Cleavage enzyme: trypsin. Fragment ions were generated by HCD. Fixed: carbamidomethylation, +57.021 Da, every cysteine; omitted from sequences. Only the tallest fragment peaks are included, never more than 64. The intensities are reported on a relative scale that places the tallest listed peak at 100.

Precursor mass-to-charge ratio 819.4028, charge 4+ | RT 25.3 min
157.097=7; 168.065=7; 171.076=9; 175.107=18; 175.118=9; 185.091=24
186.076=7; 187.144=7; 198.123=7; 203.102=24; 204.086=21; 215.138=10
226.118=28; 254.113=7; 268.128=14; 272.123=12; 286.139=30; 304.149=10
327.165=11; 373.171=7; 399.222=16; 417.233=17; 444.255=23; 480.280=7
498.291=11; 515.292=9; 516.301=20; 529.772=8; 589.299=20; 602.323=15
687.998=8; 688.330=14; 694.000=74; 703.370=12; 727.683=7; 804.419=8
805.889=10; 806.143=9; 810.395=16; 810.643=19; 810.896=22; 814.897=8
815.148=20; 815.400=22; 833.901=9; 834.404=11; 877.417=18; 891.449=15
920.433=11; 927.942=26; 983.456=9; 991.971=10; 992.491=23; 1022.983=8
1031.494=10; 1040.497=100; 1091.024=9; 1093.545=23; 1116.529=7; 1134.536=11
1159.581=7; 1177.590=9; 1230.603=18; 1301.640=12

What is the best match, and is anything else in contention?
TTTLVTTSTTSTPQTSTTYAHTTSTTSAPTAR (prob. 99%)

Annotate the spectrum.
175.107 a_2; 175.118 y_1; 185.091 b_2-18; 187.144 int(TL-28); 198.123 int(PQ-28); 203.102 b_2; 215.138 int(TL); 226.118 int(PQ); 286.139 b_3-18; 304.149 b_3; 327.165 int(TPQ); 399.222 b_4-18; 417.233 b_4; 444.255 y_4; 498.291 b_5-18; 515.292 y_5; 516.301 b_5; 602.323 y_6; 694.000 y_20(3+); 703.370 y_7; 727.683 y_21(3+); 804.419 y_8; 814.897 precursor-18(4+); 815.148 precursor-17(4+); 815.400 precursor-17(4+) iso1; 833.901 y_16(2+); 834.404 y_16(2+) iso1; 877.417 y_17(2+); 891.449 y_9; 920.433 y_27(3+); 927.942 y_18(2+); 983.456 y_19-17(2+); 991.971 y_19(2+); 992.491 y_10; 1031.494 y_20-18(2+); 1040.497 y_20(2+); 1091.024 y_21(2+); 1093.545 y_11; 1134.536 y_22(2+); 1177.590 b_12-18; 1230.603 y_12; 1301.640 y_13

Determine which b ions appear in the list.
b2, b3, b4 and b5.

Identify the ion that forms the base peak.
m/z 1040.497 is y_20(2+): the last 20 residues (PQTSTTYAHTTSTTSAPTAR), charge 2+.

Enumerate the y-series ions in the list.
y1, y4, y5, y6, y7, y8, y9, y10, y11, y12, y13, y16, y17, y18, y19, y20, y21, y22 and y27.

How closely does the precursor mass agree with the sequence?
The calculated m/z is 819.4035, so the error is -0.8 ppm.